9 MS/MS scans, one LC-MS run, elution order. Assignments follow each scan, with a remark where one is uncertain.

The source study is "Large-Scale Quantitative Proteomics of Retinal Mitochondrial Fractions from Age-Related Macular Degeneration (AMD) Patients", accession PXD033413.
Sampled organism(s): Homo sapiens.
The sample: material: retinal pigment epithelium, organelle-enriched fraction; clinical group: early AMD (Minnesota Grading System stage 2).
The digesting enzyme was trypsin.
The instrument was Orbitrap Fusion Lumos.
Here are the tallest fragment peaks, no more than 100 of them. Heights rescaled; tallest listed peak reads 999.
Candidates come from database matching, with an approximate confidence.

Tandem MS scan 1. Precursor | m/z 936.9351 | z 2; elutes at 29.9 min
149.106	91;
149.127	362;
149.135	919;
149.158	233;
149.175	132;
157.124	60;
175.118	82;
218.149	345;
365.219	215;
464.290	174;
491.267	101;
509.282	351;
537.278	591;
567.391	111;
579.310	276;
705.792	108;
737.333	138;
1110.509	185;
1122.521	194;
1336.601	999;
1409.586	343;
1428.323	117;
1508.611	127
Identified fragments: 218.149 y2, 365.219 y3, 464.290 y4, 509.282 a5, 537.278 b5, 579.310 y5, 737.333 y14 2+, 1110.509 y11, 1122.521 b11, 1336.601 y13, 1409.586 b14
Possible peptides:
1. LGTQHPESNSAGN[+0.9840]DVFAK	0.85

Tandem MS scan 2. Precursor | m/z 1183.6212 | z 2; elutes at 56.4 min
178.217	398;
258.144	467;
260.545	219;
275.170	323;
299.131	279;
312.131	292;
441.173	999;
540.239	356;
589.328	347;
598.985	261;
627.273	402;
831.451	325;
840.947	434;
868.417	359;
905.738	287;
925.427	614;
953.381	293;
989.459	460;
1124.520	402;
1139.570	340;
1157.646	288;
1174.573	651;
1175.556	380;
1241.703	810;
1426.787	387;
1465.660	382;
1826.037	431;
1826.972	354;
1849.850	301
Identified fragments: 312.131 b3, 441.173 b4, 540.239 b5, 589.328 y5, 627.273 b6, 831.451 y7, 868.417 b8, 1124.520 b11, 1241.703 y11, 1426.787 y13
Possible peptides:
1. SSHEVSLQAGQPVTILEAQDKK as its M+1 isotope	0.90

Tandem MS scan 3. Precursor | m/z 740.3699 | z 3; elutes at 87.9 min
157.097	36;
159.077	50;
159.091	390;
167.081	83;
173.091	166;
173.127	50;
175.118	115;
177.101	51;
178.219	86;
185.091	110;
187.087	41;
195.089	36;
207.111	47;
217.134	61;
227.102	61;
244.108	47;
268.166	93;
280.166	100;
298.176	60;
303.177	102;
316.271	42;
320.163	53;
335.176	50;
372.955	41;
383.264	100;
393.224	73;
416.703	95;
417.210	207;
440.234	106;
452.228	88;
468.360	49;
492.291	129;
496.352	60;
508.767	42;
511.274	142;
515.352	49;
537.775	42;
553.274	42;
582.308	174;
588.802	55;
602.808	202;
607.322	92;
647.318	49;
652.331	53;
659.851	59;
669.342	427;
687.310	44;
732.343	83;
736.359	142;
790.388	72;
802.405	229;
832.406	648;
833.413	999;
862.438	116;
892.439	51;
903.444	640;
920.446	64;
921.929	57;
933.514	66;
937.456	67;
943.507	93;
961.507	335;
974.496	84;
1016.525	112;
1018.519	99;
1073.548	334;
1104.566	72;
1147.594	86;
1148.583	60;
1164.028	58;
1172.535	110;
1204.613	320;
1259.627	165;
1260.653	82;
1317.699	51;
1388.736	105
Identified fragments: no assignments
Possible peptides: no confident match

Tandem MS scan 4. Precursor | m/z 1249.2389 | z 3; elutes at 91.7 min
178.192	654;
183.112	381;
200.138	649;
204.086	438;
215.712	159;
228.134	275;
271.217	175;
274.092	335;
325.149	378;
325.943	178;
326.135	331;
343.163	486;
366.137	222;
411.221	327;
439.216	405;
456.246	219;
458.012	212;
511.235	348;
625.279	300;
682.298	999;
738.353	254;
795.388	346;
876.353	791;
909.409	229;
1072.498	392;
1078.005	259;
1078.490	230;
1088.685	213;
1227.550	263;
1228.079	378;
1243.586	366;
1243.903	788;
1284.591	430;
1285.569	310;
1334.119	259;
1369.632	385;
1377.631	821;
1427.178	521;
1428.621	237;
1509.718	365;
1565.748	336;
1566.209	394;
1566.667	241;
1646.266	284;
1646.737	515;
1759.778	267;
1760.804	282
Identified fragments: 183.112 int T[-18.0106]V, 200.138 a2, 228.134 b2, 325.149 b3-H2O, 326.135 b3-NH3, 343.163 b3, 439.216 b4-NH3, 456.246 b4, 511.235 y4, 625.279 y5, 682.298 y6, 795.388 y7, 876.353 b7-NH3, 909.409 y8, 1072.498 y9, 1227.550 y23 2+, 1243.586 prec-NH3 3+, 1284.591 y24 2+, 1334.119 y25 2+, 1377.631 y26 2+, 1427.178 y27 2+, 1565.748 y29 2+, 1759.778 y32 2+
Possible peptides:
1. QVDLC[+57.0215]NYVSVNGATAHPHIENDGT[-18.0106]VYNIGNC[+57.0215]FGK	0.10
2. QVDLC[+57.0215]NYVSVNGAT[-18.0106]AHPHIENDGTVYNIGNC[+57.0215]FGK	0.10
3. QVDLC[+57.0215]NYVSVNGATAHPHIEND[-18.0106]GTVYNIGNC[+57.0215]FGK	0.10
Too few site-determining ions to place the modification firmly.

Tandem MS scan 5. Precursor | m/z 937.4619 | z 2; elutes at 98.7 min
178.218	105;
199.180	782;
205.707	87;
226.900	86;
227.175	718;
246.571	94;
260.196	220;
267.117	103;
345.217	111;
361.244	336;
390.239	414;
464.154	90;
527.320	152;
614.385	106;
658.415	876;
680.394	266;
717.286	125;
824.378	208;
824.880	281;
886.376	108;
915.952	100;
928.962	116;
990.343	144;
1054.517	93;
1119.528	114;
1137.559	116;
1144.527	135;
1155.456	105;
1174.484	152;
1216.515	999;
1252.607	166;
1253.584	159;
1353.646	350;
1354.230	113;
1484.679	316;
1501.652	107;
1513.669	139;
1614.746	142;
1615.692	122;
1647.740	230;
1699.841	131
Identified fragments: 199.180 a2, 227.175 b2, 260.196 y2, 361.244 y3, 390.239 b3, 658.415 y6, 824.378 y14 2+, 824.880 y14 2+ isotope, 928.962 prec-NH3 2+, 1137.559 y10, 1216.515 b10, 1252.607 y11, 1353.646 y12, 1484.679 y13, 1513.669 b13, 1614.746 b14, 1647.740 y14
Possible peptides:
1. ILYMTDEVNDPSLTIK with a sodium ion in place of a proton (+21.982 Da) (unlocalised)	0.90

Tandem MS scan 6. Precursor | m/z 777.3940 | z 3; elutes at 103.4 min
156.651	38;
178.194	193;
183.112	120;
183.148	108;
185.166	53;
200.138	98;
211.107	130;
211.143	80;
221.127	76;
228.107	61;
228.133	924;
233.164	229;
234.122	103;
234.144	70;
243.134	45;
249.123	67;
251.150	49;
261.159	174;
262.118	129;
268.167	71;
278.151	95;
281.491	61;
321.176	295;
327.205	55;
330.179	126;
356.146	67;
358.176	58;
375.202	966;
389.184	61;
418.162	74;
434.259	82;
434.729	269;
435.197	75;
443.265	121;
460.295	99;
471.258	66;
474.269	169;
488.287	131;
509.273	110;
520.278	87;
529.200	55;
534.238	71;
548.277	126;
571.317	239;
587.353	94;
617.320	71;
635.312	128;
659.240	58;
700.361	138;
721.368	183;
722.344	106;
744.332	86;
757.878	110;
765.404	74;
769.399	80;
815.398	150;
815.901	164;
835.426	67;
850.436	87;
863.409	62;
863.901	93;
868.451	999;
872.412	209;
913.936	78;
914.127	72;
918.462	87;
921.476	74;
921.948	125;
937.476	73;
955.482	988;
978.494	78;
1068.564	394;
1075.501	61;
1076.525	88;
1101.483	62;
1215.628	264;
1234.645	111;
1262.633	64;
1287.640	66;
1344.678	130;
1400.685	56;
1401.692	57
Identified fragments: 200.138 a2, 211.107 b2-NH3, 228.133 b2, 233.164 int FL-CO, 234.122 int NF-CO, 234.144 y2, 251.150 int HI, 261.159 int FL, 262.118 int NF, 321.176 y3, 327.205 int LVN, 358.176 b3-NH3, 375.202 b3, 434.259 y4, 434.729 y8 2+, 435.197 int PAEH, 471.258 b4-NH3, 474.269 int NFLV, 488.287 b4, 571.317 y5, 587.353 b5, 635.312 int PAEHIS, 700.361 y6, 757.878 y15 2+, 815.398 y16 2+, 815.901 y16 2+ isotope, 850.436 y8-H2O, 863.409 y17-H2O 2+, 863.901 y17-NH3 2+, 868.451 y8, 872.412 y17 2+, 921.948 y18 2+, 937.476 y9-H2O, 955.482 y9, 978.494 y19 2+, 1068.564 y10, 1215.628 y11
Possible peptides:
1. INFLVNN[+0.9840]GGGQFLSPAEHISSK	0.95

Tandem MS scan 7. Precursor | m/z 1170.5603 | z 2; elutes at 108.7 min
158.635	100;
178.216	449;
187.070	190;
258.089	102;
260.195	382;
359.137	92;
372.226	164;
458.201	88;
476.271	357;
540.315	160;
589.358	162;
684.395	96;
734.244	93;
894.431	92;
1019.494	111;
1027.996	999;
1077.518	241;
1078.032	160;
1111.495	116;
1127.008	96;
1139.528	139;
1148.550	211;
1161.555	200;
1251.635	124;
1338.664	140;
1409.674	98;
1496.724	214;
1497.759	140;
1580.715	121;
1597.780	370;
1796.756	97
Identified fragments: 187.070 b2, 258.089 int PC[+57.0215], 260.195 y2, 359.137 int PC[+57.0215]T, 458.201 int VPC[+57.0215]T, 476.271 y4, 589.358 y5, 1019.494 y19-NH3 2+, 1027.996 y19 2+, 1077.518 y20 2+, 1161.555 prec-H2O 2+, 1251.635 y11, 1338.664 y12, 1496.724 y14, 1597.780 y15
Possible peptides:
1. GEVPC[+57.0215]TVTSASPLEEATLSELK with a sodium ion in place of a proton (+21.982 Da); the site is not settled	0.40

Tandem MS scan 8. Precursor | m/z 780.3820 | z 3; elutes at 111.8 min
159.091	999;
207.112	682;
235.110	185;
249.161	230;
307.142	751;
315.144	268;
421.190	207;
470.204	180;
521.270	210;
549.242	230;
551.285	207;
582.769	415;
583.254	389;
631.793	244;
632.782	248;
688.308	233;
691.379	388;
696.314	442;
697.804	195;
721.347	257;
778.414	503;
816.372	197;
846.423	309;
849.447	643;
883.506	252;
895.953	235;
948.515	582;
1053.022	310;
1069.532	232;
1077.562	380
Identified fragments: 159.091 immonium W, 207.112 a2, 235.110 b2, 307.142 y2, 315.144 int WQ, 421.190 b3, 521.270 y4, 549.242 b4, 631.793 b10 2+, 691.379 y6, 696.314 b11 2+, 721.347 y13 2+, 778.414 y7, 816.372 b14-NH3 2+, 846.423 y15 2+, 849.447 y8, 895.953 y16 2+, 948.515 y9, 1053.022 y18 2+, 1077.562 y10
Possible peptides:
1. AYWQVHLDQVEVASGLTLC[+57.0215]K and a sodium ion in place of a proton (+21.982 Da), position not fixed by the fragments	0.90

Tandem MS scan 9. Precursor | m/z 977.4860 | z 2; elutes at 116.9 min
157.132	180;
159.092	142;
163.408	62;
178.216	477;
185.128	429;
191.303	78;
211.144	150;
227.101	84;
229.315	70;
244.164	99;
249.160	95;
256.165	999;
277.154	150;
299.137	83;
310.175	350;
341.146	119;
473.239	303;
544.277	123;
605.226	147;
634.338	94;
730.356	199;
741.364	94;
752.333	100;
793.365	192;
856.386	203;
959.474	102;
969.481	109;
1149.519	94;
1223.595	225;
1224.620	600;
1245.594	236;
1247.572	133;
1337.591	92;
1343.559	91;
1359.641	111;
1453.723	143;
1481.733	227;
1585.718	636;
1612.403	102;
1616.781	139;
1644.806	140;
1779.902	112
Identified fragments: 157.132 a2, 159.092 immonium W, 185.128 b2, 211.144 int LP, 227.101 int PE, 256.165 b3, 310.175 y2, 341.146 int PEN, 473.239 y3, 544.277 y4, 730.356 y5, 793.365 y13 2+, 1224.620 b12, 1245.594 y10, 1359.641 y11, 1481.733 b14, 1585.718 y13, 1644.806 b15
Possible peptides:
1. LAALPENPPAIDWAYYK plus a sodium ion in place of a proton (+21.982 Da), site not determined	0.90